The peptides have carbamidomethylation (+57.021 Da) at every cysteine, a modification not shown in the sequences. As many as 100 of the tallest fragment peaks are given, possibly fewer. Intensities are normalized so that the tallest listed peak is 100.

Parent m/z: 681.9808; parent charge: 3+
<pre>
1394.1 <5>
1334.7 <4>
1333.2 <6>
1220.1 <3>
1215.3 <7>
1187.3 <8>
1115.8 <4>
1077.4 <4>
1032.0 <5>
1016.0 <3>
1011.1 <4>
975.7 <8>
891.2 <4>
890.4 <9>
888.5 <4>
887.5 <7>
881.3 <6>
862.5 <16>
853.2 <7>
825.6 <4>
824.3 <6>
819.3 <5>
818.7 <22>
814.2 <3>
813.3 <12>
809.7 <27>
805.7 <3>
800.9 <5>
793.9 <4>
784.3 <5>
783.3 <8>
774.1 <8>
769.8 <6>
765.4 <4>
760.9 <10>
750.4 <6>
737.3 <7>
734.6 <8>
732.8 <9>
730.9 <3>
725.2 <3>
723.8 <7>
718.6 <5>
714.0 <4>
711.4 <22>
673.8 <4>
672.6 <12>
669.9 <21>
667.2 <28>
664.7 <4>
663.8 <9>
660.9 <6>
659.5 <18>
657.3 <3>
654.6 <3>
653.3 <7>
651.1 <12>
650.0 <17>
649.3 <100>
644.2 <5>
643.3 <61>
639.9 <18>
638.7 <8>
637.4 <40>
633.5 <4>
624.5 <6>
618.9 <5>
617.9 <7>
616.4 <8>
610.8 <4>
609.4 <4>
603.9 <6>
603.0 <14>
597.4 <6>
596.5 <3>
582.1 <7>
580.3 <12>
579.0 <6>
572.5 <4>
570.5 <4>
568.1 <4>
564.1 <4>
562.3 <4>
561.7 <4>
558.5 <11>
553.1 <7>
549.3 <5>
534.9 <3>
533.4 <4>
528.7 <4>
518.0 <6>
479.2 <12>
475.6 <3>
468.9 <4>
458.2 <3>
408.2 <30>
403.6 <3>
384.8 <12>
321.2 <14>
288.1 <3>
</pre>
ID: S[Phospho]PPSGSQSLLEGIMTASSSK
Confidence: 45%
Runners-up: SPPSGSQS[Phospho]LLEGIMTASSSK [45%]; SPPSGS[Phospho]QSLLEGIMTASSSK [10%]
These differ only in where the modification sits.
Protein match: 182 kDa tankyrase-1-binding protein (Tnks1bp1, P58871); Measured neutral mass: 2042.921 Da
Matched peaks for the first candidate: 321.2 = y3, 408.2 = y4, 479.2 = y5, 580.3 = y6, 649.3 = parent-H3PO4+++, 667.2 = b13++, 711.4 = y7, 732.8 = b14++, 760.9 = y15-H2O++, 783.3 = b15++, 813.3 = b17-H3PO4++, 818.7 = b16++, 862.5 = b17++, 890.4 = y18++

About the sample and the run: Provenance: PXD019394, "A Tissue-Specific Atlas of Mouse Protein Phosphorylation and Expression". The biological material was derived from Mus musculus. The sample: run type: fraction series; material: testis; extract: phosphopeptides, SCX-IMAC enrichment; fraction: 3. Protease: trypsin. The measurements used LTQ Orbitrap as the mass spectrometer and CID for fragmentation. Expect fragment mass errors of up to 0.5 m/z.